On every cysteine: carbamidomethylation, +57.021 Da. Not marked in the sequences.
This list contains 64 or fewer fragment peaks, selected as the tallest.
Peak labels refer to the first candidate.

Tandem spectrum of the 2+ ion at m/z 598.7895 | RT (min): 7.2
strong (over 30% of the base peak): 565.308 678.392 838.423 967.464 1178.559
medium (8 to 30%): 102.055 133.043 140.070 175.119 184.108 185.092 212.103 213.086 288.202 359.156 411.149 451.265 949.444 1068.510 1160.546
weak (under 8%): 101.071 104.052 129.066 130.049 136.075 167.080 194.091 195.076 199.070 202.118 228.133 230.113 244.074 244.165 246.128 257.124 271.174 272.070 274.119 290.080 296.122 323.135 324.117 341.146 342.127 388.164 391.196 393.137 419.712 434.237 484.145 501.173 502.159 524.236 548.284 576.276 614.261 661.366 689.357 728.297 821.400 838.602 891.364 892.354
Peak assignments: 175.119 [y1+ +R]; 288.202 [y2+ +I]; 451.265 [y3+ +Y]; 565.308 [y4+ +N]; 678.392 [y5+ +L]; 838.423 [y6+ +C]; 419.712 [y6++]; 967.464 [y7+ +E]; 1068.510 [y8+ +T]; 230.113 [b2+ +QT]; 359.156 [b3+ +E]; 271.174 [y2-NH3+]; 434.237 [y3-NH3+]; 548.284 [y4-NH3+]; 661.366 [y5-NH3+]; 821.400 [y6-NH3+]; 212.103 [b2-H2O+]; 213.086 [b2-NH3+]; 341.146 [b3-H2O+]; 342.127 [b3-NH3+]; 501.173 [b4-H2O+]; 502.159 [b4-NH3+]; 614.261 [b5-H2O+]; 728.297 [b6-H2O+]; 891.364 [b7-H2O+]; 892.354 [b7-NH3+]; 101.071 [a1+]; 202.118 [a2+]; 228.133 [int LN]; 246.128 [int CL-CO]; 272.070 [int EC-H2O]; 274.119 [int CL]; 290.080 [int EC]; 388.164 [int CLN]; 391.196 [int LNY]; 102.055 [E immonium]; 133.043 [C(cam) immonium]; 136.075 [Y immonium]
Top candidate: QTECLNYIR (prob. 99%)
Monoisotopic mass: 1195.5656 Da
Mass error: -0.9 ppm
Bonds covered: 8 of 8
Observed mass: 1195.564 Da

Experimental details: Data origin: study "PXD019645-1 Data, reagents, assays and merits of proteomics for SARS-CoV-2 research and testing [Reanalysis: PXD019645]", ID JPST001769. The digestion used trypsin. These spectra were measured on Orbitrap Fusion Lumos.